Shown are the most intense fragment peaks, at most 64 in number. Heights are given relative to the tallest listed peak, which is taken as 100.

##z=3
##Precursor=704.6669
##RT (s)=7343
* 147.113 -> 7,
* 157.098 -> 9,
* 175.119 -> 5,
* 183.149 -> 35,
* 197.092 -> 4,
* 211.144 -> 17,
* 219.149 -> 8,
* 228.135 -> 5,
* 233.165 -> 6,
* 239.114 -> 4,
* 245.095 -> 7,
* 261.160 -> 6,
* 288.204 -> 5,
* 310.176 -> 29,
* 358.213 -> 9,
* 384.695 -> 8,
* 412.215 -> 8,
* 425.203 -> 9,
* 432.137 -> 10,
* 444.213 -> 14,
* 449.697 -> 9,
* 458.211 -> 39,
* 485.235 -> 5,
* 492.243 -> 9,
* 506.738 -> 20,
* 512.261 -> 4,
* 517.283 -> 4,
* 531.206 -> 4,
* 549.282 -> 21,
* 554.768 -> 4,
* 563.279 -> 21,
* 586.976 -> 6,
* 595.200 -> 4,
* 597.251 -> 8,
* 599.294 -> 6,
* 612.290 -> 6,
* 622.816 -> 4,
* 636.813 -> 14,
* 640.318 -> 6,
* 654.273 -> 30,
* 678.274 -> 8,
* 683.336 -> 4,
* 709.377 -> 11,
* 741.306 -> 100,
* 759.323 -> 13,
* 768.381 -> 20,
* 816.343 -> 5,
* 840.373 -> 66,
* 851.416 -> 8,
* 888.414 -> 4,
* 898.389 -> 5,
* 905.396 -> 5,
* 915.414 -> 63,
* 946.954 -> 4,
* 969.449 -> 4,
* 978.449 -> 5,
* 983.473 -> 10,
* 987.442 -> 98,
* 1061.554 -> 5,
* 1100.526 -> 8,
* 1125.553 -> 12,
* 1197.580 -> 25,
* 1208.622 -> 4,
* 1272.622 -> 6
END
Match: GVAFHQQM[+15.9949]PLFVSGGDDYK
ID confidence: very strong
Monoisotopic mass: 2110.9782 Da; Intensity explained: 80%; Cleavages seen: 15 of 18; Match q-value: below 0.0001; Protein match: Coatomer subunit alpha (alphaCOP, O77285); Residues: 56-74; Species: Drosophila melanogaster; Measured neutral mass: 2110.979 Da; Residues whose order the peaks leave open: G1-V2, F4-H5, G15-D16
Ion assignments: [(147.113, "y1"), (157.098, "b2"), (183.149, "internal-PL-CO"), (211.144, "internal-PL"), (228.135, "b3"), (233.165, "internal-LF-CO"), (245.095, "internal-M[+15.9949]P"), (261.160, "internal-LF"), (310.176, "y2"), (358.213, "internal-PLF"), (384.695, "b7^2+"), (425.203, "y3"), (449.697, "b8-NH3^2+"), (458.211, "b8^2+"), (506.738, "b9^2+"), (512.261, "b5"), (554.768, "b10-NH3^2+"), (563.279, "b10^2+"), (597.251, "y5"), (599.294, "y11^2+"), (636.813, "b11^2+"), (640.318, "b6"), (654.273, "y6"), (683.336, "precursor-CH4SO^3+"), (741.306, "y7"), (768.381, "b7"), (840.373, "y8"), (851.416, "b8-CH4SO"), (898.389, "b8-NH3"), (915.414, "b8"), (978.449, "y17^2+"), (987.442, "y9"), (1061.554, "b10-CH4SO"), (1100.526, "y10"), (1125.553, "b10"), (1197.580, "y11"), (1208.622, "b11-CH4SO"), (1272.622, "b11")]

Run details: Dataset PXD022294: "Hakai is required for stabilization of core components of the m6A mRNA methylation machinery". Organism of origin: Drosophila melanogaster. Digestion protease: trypsin. Mass spectrometer Q Exactive Plus, fragmentation HCD.